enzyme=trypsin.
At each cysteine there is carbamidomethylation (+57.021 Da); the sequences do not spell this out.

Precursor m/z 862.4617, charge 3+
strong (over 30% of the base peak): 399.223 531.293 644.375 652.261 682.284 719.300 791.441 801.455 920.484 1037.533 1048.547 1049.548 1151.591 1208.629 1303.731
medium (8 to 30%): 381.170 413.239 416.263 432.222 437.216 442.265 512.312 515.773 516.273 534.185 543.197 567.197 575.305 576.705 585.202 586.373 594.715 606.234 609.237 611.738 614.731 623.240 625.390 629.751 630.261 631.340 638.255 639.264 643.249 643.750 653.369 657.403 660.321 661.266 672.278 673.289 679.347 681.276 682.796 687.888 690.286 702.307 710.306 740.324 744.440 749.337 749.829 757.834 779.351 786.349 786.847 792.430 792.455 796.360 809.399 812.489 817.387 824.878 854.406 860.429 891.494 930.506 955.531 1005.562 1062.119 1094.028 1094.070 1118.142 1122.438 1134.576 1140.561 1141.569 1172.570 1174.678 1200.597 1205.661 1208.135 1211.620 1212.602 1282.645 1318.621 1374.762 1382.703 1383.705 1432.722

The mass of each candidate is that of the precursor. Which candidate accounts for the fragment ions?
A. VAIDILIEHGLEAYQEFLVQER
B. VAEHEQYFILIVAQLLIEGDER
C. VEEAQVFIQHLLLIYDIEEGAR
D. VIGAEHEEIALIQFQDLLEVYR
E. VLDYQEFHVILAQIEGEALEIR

The answer is A.

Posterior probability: 99%
Assignments: 399.22 (b4), 413.24 (int(AIDI)), 432.22 (y3), 437.22 (int(IEHG)), 512.31 (b5), 515.77 (y8-H2O^2+), 531.29 (y4), 625.39 (b6), 644.38 (y5), 687.89 (b13^2+), 791.44 (y6), 920.48 (y7), 1037.53 (y17^2+), 1048.55 (y8), 1094.07 (y18^2+), 1151.59 (y19^2+), 1174.68 (b11), 1208.14 (y20^2+), 1208.63 (y20^2+ iso1), 1211.62 (y9), 1282.65 (y10), 1303.73 (b12), 1374.76 (b13)